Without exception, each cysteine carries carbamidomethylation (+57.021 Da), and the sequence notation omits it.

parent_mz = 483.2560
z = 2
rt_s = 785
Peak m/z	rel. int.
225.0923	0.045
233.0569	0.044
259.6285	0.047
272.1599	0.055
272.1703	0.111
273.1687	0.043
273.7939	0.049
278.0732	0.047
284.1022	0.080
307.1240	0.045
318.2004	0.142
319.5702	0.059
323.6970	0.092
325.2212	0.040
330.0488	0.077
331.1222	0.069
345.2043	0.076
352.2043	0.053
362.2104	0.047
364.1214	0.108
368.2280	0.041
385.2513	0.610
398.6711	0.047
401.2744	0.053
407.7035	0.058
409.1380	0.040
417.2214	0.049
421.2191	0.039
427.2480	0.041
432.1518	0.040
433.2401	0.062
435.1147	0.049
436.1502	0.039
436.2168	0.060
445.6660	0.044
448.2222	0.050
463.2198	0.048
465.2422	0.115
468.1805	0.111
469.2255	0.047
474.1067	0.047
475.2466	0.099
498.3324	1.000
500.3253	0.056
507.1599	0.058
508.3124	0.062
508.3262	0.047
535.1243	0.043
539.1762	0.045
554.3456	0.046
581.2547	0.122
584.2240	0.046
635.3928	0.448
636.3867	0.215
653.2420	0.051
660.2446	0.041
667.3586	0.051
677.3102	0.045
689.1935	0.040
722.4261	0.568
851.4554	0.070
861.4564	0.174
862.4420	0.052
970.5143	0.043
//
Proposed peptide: NESHLLPR
Certainty: 99%
Formula: C41H68N14O13 | Theoretical neutral mass: 964.5090 Da | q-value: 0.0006 | Precursor neutral mass: 964.497 Da | Cleavage: one end was not made by the enzyme | Residues whose order the peaks leave open: N1-E2, P7-R8
Annotation: 272.1703 -> y2; 318.2004 -> y5++; 331.1222 -> b3; 368.2280 -> y3-NH3; 385.2513 -> y3; 468.1805 -> b4; 498.3324 -> y4; 635.3928 -> y5; 722.4261 -> y6

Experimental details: Recorded for this sample: organism: Macaca fascicularis; material: sperm. Enzyme: trypsin. Run on timsTOF Pro.